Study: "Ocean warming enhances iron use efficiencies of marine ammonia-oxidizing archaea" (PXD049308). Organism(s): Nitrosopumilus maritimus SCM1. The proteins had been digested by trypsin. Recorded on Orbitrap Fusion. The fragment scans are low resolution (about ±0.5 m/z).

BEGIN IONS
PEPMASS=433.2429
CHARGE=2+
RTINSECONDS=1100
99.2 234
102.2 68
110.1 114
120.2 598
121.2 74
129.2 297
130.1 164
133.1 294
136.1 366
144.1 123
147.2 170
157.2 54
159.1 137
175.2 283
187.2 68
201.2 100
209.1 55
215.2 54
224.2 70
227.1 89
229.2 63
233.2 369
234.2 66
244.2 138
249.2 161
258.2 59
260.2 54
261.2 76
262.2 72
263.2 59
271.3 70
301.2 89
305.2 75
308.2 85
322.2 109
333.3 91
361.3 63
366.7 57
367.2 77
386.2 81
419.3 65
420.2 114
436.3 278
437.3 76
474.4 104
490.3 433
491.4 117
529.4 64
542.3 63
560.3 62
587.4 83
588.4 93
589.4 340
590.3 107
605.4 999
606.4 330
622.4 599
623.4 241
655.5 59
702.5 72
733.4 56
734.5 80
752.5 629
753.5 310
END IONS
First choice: IFDTTLR
ID confidence: moderate, 65%
Could also be: LFDKQSK - very weak, 15%
The evidence is split between these peptides.
Neutral mass: 864.471 Da
Labelled peaks, taking the likeliest candidate: {"F immonium": 120.2, "y(1)-H2O": 157.2, "y(1)": 175.2, "a(2)": 233.2, "b(2)": 261.2, "y(2)-NH3": 271.3, "y(4)": 490.3, "y(4) iso1": 491.4, "b(5)-H2O": 560.3, "y(5)-H2O": 587.4, "y(5)-NH3": 588.4, "y(5)": 605.4, "y(5) iso1": 606.4, "y(6)-H2O": 734.5, "y(6)": 752.5, "y(6) iso1": 753.5}